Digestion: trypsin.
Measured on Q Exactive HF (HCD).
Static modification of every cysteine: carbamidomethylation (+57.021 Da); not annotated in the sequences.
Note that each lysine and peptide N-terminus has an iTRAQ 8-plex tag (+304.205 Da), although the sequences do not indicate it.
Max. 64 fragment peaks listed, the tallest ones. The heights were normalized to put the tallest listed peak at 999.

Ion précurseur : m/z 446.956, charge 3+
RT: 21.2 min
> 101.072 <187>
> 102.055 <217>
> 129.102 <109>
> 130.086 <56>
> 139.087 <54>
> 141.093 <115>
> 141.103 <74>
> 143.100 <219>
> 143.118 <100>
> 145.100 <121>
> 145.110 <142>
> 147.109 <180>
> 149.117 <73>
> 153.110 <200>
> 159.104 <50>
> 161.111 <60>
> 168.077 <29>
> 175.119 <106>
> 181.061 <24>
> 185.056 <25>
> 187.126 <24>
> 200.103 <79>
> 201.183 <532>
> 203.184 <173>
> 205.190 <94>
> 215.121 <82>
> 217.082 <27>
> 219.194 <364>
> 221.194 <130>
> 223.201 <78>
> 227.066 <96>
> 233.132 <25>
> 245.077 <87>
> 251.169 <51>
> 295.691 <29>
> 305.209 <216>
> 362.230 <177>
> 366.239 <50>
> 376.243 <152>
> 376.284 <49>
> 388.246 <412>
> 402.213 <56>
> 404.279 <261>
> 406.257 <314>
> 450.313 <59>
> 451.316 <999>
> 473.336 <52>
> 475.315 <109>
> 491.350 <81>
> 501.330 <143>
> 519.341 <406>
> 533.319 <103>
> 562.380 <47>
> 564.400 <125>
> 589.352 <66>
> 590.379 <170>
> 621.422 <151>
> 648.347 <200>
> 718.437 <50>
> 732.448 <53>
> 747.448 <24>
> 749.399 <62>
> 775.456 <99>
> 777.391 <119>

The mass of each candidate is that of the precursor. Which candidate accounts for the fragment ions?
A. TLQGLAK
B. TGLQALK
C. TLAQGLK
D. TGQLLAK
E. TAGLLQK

C, that is, TLAQGLK.

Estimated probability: 99%
Interpreted peaks:
  451.316 y1
  564.400 y2
  621.422 y3
  406.257 b1
  519.341 b2
  590.379 b3
  718.437 b4
  775.456 b5
  732.448 y4-NH3
  501.330 b2-H2O
  491.350 a2
  562.380 a3
  101.072 Q immonium
  305.209 whole tag